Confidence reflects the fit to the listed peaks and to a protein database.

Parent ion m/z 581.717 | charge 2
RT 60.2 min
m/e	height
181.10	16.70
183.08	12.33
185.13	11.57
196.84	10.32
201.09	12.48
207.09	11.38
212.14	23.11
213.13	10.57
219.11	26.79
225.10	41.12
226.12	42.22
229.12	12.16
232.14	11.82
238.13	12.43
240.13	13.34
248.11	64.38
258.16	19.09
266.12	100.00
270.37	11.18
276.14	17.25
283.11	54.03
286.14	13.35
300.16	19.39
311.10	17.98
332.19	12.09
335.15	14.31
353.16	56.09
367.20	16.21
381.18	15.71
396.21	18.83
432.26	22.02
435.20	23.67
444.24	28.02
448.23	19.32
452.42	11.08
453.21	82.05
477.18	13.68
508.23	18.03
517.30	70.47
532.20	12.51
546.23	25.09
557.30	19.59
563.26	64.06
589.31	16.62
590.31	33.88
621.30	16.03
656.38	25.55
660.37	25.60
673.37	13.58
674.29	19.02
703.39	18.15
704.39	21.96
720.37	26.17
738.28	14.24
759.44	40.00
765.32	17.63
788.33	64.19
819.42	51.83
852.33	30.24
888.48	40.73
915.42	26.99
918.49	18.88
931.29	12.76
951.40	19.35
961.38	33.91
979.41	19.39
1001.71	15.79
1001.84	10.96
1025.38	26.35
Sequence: M[+15.9949]YNDDWM[+15.9949]R
Conf.: 0.90
Formula: C48H67N13O17S2
Calculated mass: 1161.4219 Da
Intensity explained: 16%
Cleavages seen: 3 of 7
From protein: Cysteine synthase/cystathionine beta-synthase family protein (CT1921, Q8KB68)
Species: Chlorobaculum tepidum
Observed mass: 1161.419 Da
Stretches of unproven order: M1-Y2, W6-R8
Peak labels:
ion	m/z
y3	508.23
y5	738.28
y6	852.33
b2	311.10
y2-CH4SO	258.16
y3-CH4SO	444.24
y5-CH4SO	674.29
y6-CH4SO	788.33
y7-CH4SO	951.40
a2	283.11

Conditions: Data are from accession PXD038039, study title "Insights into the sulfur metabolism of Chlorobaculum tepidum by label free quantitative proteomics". Sample from Chlorobaculum tepidum TLS. The sample: material: whole cell lysate; time: 40 hours post incubation. Digestion was done with trypsin. The data were collected using HCD fragmentation.